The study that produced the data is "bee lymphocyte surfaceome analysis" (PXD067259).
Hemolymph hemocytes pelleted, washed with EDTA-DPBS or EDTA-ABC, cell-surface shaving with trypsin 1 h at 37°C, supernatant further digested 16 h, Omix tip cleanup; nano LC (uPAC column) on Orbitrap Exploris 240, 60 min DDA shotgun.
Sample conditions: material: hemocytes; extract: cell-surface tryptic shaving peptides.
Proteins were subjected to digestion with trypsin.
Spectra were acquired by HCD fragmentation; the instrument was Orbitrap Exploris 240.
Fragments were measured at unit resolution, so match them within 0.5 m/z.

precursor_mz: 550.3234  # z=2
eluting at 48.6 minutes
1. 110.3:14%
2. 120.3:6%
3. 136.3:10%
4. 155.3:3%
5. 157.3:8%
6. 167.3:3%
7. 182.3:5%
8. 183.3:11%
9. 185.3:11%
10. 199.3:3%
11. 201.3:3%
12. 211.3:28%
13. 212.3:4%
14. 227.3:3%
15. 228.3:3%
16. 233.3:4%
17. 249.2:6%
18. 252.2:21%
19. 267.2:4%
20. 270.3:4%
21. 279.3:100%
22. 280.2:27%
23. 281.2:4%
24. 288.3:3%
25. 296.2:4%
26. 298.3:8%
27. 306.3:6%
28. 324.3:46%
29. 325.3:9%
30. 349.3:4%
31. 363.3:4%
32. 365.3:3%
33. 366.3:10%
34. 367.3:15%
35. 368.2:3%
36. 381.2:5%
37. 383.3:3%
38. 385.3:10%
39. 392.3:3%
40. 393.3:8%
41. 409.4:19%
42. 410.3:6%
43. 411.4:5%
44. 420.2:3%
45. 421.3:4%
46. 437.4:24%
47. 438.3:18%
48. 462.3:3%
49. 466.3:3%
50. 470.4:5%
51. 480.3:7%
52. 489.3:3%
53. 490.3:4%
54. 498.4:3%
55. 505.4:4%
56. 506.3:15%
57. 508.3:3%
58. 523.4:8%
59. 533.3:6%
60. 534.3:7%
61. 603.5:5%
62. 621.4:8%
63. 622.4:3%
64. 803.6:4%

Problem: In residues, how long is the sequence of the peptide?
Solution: Its length is 10 residues.

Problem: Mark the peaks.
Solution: 182.3 -> y1; 279.3 -> y2; 366.3 -> y3; 211.3 -> b2; 324.3 -> b3; 437.4 -> b4; 534.3 -> b5; 621.4 -> b6; 306.3 -> b3-H2O; 603.5 -> b6-H2O; 803.6 -> b8-H2O; 183.3 -> a2; 296.2 -> a3; 409.4 -> a4; 136.3 -> imm. Y; 622.4 -> b6+i

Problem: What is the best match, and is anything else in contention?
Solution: IPLLPSISPY
Assignment confidence: secure

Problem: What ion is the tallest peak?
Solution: At m/z 279.3 the ion is y2, which denotes the last 2 residues (PY), charge 1+.

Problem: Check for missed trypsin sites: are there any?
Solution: Count: 0.

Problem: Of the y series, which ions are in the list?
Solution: y1, y2 and y3.